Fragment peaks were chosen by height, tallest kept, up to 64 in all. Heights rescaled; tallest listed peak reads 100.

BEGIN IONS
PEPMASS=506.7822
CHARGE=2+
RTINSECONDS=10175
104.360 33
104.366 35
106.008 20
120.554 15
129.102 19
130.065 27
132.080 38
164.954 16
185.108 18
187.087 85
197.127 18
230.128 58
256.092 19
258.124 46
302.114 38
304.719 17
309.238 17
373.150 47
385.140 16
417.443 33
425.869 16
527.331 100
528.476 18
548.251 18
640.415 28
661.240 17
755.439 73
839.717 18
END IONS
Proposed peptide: AWDLPVVGR
Reliability: highly likely
Intensity explained: 39%
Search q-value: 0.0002
Protein: Saccharopine dehydrogenase (L490_3943, A0ABR4RAM7)
Location: 224-232
Taxon: Bordetella bronchiseptica
Neutral mass: 1011.550 Da
Peaks accounted for: 230.128 = a2, 258.124 = b2, 373.150 = b3, 527.331 = y5, 640.415 = y6, 755.439 = y7

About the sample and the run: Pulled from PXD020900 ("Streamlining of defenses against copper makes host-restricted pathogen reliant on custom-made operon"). The biological material was derived from Bordetella bronchiseptica. Recorded for this sample: material: cells; medium: Stainer-Scholte medium. Cleaved with trypsin. Source instrument: Q Exactive.